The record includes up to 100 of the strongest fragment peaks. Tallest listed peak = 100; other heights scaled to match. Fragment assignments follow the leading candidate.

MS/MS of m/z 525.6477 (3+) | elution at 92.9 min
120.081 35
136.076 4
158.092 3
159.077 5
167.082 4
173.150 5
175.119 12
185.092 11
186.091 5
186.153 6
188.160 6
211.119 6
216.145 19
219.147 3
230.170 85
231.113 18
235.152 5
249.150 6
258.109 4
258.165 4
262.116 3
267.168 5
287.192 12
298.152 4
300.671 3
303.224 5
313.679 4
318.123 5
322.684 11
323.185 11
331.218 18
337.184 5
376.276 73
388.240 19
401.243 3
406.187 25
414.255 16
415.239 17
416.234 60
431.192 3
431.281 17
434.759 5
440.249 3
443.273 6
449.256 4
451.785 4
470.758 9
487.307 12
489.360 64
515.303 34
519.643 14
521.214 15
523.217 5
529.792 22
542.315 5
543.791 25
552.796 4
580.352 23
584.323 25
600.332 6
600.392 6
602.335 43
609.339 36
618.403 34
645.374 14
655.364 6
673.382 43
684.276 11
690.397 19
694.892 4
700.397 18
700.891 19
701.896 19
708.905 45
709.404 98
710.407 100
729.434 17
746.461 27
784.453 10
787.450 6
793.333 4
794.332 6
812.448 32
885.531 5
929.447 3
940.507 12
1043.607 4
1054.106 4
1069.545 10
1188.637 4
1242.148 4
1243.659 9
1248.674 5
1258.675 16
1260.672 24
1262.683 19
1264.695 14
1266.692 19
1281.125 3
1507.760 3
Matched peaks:
y1: 376.276
y2: 489.360
y3: 618.403
y4: 746.461
y5^2+: 451.785
y6^2+: 487.307
y8^2+: 580.352
b1: 287.192
b2: 416.234
b3: 515.303
b4: 602.335
b6^2+: 415.239
b8^2+: 543.791
b9^2+: 600.332
y3-18: 600.392
y4-17: 729.434
y5-17: 885.531
y5-17^2+: 443.273
y7-17: 1043.607
b4-18: 584.323
b5-18: 655.364
b6-17: 812.448
b7-17: 940.507
b7-17^2+: 470.758
b8-17: 1069.545
a2: 388.240
precursor-18^3+: 519.643
cleaved tag: 230.170
Call: [TMT6plex]-GEVSARQELK[TMT6plex] 0.99
Mods: a TMT 6/10/11-plex tag on the N-terminus and a TMT 6/10/11-plex tag on K10; Formula: C62[13C]8H121N17[15N]2O21; Precursor error: +1.2 ppm; Bonds covered: 9 of 9; Protein's organism: Homo sapiens; Observed mass: 1573.921 Da; Residues whose order the peaks leave open: none

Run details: The origin of the sample is Homo sapiens. Sample details: material: lung tissue; clinical group: never-smoker lung adenocarcinoma without EGFR or ALK alteration; extract: tryptic peptides, high-pH reversed-phase fraction, global proteome; fraction: 9. Enzyme used for proteolysis: trypsin. The mass spectrometer used was Q Exactive, with HCD as the fragmentation method.